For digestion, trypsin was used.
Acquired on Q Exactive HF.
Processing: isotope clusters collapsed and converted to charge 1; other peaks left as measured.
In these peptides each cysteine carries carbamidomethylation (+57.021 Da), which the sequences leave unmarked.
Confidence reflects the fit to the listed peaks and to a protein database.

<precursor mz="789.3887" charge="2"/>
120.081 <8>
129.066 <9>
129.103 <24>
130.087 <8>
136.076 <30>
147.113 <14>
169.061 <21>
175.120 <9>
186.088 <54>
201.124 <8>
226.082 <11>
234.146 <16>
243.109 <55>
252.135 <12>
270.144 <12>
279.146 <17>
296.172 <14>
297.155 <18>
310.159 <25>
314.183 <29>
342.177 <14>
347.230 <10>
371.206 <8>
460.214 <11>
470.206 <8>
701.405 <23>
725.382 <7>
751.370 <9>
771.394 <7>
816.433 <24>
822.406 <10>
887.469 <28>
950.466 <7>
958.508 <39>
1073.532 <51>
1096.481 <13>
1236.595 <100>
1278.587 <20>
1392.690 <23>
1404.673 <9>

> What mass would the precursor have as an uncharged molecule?
The calculation (m/z − 1.00728) × 2 returns 1576.763 Da.

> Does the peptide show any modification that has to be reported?
Reportable modification: yes; biotinylation on K10.

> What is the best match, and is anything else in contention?
GQGVYDAADK[Biotin]LSK
ID confidence: 90%

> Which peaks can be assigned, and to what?
147.113 is y1 | 234.146 is y2 | 347.230 is y3 | 701.405 is y4 | 816.433 is y5 | 887.469 is y6 | 958.508 is y7 | 1073.532 is y8 | 1236.595 is y9 | 1392.690 is y11 | 186.088 is b2 | 243.109 is b3 | 342.177 is b4 | 129.103 is y1-18 | 130.087 is y1-17 | 169.061 is b2-17 | 226.082 is b3-17 | 314.183 is a4 | 201.124 is internal-LS | 470.206 is internal-DK[Biotin] | 136.076 is Y immonium

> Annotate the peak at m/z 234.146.
The m/z 234.146 peak is y2, meaning the last 2 residues (SK), charge 1+.

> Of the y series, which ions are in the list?
y1, y2, y3, y4, y5, y6, y7, y8, y9 and y11.